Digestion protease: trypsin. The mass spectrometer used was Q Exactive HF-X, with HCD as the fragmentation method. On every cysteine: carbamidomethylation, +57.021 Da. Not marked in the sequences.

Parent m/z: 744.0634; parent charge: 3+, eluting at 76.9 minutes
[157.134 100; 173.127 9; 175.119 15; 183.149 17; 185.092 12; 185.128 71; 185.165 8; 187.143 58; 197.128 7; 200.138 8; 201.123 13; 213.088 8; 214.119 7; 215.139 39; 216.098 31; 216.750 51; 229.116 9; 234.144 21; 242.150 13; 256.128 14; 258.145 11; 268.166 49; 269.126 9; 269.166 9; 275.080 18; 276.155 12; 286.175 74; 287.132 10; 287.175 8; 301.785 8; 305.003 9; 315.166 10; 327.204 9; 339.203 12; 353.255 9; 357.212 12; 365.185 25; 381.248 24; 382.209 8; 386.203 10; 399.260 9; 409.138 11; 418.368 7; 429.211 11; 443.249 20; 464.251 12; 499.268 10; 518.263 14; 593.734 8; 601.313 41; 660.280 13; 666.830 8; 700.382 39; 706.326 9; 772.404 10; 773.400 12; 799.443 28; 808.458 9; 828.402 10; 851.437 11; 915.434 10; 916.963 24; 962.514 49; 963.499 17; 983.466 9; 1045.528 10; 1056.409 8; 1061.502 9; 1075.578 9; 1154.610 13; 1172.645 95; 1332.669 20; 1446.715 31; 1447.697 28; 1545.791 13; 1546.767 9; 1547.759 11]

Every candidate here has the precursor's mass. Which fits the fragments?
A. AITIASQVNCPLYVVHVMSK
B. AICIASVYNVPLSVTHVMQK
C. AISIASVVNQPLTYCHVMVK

A: AITIASQVNCPLYVVHVMSK.

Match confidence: 99%
Identified fragments: 157.134 [a_2], 185.128 [b_2], 187.143 [internal IT-CO], 197.128 [internal IT-H2O], 214.119 [internal VN], 215.139 [internal IT], 216.098 [internal SQ], 234.144 [y_2], 268.166 [b_3-H2O], 269.126 [internal ASQ-H2O], 275.080 [internal NC], 286.175 [b_3], 287.132 [internal ASQ], 315.166 [internal SQV], 365.185 [y_3], 381.248 [b_4-H2O], 386.203 [internal ASQV], 399.260 [b_4], 429.211 [internal SQVN], 464.251 [y_4], 499.268 [internal YVVH], 601.313 [y_5], 700.382 [y_6], 773.400 [y_13++], 799.443 [y_7], 962.514 [y_8], 1075.578 [y_9], 1172.645 [y_10], 1332.669 [y_11], 1446.715 [y_12], 1545.791 [y_13]